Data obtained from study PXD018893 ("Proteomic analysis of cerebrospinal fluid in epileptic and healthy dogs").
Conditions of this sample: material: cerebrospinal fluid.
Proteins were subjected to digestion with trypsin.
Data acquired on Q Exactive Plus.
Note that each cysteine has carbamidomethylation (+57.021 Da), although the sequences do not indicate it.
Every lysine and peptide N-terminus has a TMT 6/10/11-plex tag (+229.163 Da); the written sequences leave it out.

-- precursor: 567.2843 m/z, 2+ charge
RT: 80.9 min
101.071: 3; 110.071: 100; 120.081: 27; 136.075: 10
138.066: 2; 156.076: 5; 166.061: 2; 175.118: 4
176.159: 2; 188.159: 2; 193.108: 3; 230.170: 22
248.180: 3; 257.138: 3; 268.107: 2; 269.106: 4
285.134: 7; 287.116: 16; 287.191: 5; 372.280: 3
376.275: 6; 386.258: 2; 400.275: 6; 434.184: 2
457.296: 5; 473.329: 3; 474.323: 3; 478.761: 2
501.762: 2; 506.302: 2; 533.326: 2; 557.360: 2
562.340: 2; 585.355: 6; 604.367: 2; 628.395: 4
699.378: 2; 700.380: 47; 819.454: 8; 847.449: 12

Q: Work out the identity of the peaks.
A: 287.116 y2 +HM, 434.184 y3 +F, 287.191 b1 +G, 400.275 b2 +L, 457.296 b3 +G, 585.355 b4 +Q, 700.380 b5 +D, 847.449 b6 +F, 269.106 y2-H2O, 372.280 a2, 557.360 a4, 819.454 a6, 257.138 internal FH-CO, 285.134 internal FH, 101.071 immonium Q, 110.071 immonium H, 120.081 immonium F, 230.170 intact tag

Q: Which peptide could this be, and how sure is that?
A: GLGQDFHM (confident, 99%)